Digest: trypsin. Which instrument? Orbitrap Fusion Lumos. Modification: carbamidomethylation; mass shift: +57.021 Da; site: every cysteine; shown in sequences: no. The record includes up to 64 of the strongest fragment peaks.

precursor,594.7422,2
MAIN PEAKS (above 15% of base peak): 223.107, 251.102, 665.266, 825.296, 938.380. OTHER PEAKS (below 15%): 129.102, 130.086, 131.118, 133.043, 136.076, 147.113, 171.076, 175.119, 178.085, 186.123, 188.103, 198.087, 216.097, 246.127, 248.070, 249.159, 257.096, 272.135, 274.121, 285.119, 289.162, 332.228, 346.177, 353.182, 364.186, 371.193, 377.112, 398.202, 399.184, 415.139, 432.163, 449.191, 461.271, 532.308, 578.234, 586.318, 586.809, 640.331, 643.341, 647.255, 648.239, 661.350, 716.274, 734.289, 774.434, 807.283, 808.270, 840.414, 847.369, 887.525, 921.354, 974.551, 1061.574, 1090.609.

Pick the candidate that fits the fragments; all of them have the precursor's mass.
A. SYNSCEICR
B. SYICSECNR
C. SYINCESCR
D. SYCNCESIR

The answer is B, SYICSECNR.

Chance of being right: 99%
Peak assignments: y_6 = 825.296, a_2 = 223.107, y_7 = 938.380, y_5 = 665.266, b_2 = 251.102, y_3 = 449.191, y_4 = 578.234, y_6-NH3 = 808.270, Imm-Y = 136.076, y_6-H2O = 807.283, y_1 = 175.119, b_3 = 364.186, Imm-C(cam) = 133.043, internal IC = 274.121, y_5-NH3 = 648.239, y_2 = 289.162, y_3-NH3 = 432.163, y_2-NH3 = 272.135, internal CS = 248.070, y_7-NH3 = 921.354, internal IC-CO = 246.127, y_5-H2O = 647.255, internal CSE = 377.112, b_3-H2O = 346.177